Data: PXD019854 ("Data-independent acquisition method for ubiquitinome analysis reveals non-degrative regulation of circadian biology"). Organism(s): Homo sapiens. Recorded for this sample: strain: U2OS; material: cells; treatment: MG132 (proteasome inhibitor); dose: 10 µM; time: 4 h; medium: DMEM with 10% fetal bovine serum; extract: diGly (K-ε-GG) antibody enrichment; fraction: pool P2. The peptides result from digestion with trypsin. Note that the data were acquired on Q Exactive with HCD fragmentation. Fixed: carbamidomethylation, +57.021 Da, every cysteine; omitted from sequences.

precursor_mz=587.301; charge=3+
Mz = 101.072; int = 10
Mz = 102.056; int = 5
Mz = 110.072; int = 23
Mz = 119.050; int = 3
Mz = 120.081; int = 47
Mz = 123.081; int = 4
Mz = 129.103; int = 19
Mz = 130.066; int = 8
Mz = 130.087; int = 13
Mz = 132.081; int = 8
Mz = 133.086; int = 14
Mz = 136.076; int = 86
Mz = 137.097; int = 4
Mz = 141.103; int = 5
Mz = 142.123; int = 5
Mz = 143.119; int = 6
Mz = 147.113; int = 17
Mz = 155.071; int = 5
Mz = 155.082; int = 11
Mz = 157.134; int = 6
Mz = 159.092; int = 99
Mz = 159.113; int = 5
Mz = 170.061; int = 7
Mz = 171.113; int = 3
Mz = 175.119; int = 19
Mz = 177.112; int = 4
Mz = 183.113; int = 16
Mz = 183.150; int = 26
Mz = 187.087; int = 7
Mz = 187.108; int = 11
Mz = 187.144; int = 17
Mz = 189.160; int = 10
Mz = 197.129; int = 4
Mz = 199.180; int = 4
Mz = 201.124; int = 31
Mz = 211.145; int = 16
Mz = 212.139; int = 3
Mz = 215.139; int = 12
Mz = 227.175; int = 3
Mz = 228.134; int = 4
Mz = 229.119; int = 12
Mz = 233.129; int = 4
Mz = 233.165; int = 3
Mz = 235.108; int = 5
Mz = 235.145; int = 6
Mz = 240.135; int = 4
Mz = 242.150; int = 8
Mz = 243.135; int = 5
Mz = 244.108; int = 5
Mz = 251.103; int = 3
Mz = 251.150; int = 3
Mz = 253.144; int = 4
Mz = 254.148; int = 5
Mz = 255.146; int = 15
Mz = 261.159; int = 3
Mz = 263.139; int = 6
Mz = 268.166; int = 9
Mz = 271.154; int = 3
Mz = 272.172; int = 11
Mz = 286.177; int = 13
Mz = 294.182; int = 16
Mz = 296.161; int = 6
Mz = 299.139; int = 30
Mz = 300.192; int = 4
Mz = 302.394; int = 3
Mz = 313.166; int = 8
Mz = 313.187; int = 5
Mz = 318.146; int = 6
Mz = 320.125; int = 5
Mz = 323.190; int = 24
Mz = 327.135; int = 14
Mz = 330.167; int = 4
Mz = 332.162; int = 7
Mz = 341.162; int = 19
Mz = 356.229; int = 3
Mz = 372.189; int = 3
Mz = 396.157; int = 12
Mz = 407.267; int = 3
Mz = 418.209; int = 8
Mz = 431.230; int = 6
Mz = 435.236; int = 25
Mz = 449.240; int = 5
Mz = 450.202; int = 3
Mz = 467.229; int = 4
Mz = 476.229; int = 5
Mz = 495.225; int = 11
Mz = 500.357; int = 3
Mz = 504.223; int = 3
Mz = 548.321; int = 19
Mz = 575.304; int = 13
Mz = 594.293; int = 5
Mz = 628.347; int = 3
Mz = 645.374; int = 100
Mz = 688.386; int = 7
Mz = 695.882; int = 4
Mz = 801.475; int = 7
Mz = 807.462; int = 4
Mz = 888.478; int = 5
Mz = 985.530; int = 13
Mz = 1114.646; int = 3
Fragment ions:
136.076  imm Y
155.082  int. PG
159.092  imm W
159.113  int. SV-CO
175.119  y1
183.150  int. PI-CO
187.108  int. SV
211.145  int. PI
235.145  int. VY-CO
244.108  int. GW
251.103  int. YS
255.146  y2-NH3
263.139  int. VY
268.166  int. SVV-H2O
272.172  y2
286.177  int. SVV
299.139  a2
318.146  int. YPG
323.190  y5^2
327.135  b2
341.162  int. PGW
396.157  b3-H2O
418.209  y3-NH3
435.236  y3
449.240  int. YSVV
495.225  b4-H2O
504.223  int. YPGW
548.321  y4
594.293  b5-H2O
628.347  y5-NH3
645.374  y5
888.478  y7
985.530  y8
Match: YYSVVYPGWPIYPR (99%)
Elemental formula: C89H118N18O20 | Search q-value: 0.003 | Source protein: Glioma pathogenesis-related protein 1 (GLIPR1, P48060) | Position in protein: 217-230 | Taxon: Homo sapiens